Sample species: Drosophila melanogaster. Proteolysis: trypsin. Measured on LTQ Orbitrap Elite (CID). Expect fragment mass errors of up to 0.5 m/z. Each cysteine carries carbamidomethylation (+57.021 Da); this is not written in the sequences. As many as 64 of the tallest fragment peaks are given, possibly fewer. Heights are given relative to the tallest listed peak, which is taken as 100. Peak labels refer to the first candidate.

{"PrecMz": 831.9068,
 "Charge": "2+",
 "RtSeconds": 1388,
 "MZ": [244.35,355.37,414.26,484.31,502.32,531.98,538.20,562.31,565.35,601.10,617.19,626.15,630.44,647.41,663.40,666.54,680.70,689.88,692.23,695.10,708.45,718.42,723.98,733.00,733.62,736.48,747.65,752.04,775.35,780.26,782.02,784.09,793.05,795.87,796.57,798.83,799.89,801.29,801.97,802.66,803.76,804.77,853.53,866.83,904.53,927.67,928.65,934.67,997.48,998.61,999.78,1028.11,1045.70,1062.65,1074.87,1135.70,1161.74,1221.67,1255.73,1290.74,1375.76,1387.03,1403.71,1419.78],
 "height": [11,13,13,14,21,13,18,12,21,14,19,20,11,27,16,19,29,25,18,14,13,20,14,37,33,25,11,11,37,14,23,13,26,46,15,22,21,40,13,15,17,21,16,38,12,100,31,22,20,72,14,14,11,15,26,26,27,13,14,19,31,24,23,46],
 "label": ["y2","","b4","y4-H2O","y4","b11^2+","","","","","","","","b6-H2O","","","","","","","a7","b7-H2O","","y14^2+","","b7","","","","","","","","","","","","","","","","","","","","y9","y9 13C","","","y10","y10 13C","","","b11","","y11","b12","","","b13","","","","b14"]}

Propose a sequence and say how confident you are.
TPSQNHAPSAAVEEPK
Estimated probability: 0.99

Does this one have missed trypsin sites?
None present.

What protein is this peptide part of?
Protein encore (enc, Q8MSX1), residues 944 to 959.

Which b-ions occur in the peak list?
b4, b7, b11, b12, b13 and b14.